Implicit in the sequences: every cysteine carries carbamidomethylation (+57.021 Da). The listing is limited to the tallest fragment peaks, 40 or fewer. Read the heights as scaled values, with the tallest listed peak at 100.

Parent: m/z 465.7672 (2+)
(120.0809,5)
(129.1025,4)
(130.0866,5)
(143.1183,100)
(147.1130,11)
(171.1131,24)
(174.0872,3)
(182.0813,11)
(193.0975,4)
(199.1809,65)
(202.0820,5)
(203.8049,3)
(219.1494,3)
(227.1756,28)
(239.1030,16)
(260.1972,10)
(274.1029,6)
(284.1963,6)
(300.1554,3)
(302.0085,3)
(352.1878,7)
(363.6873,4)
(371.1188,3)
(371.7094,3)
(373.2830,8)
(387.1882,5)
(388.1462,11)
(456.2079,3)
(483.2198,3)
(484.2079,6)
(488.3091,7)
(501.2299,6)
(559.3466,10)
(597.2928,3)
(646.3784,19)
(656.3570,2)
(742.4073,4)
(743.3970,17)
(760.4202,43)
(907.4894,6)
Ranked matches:
* GLNSADLLK - 0.99
Molecular formula: C40H71N11O14; Theoretical neutral mass: 929.5182 Da; Precursor error: +1.8 ppm; Explained intensity: 81%; Backbone bonds with an ion: 7 of 8; Observed mass: 929.520 Da; Cleavage: one end was not made by the enzyme
Fragment assignments: 129.1025 y_1-18, 130.0866 y_1-17, 143.1183 a_2, 147.1130 y_1, 171.1131 b_2, 174.0872 NS-28 internal, 199.1809 LL-28 internal, 202.0820 NS internal, 227.1756 LL internal, 260.1972 y_2, 274.1029 SAD internal, 300.1554 ADL internal, 371.7094 y_7-18^2, 373.2830 y_3, 387.1882 SADL internal, 388.1462 NSAD internal, 488.3091 y_4, 559.3466 y_5, 646.3784 y_6, 742.4073 y_7-18, 743.3970 y_7-17, 760.4202 y_7

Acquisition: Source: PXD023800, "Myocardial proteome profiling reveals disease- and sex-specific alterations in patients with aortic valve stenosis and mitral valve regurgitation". In terms of species, the sample is from Homo sapiens. Conditions of this sample: run type: pooled QC; method: Q Exactive HF-X, label-free data-dependent acquisition, unfractionated. The protein sample was treated with trypsin for digestion. The technique used to fragment the peptides was HCD.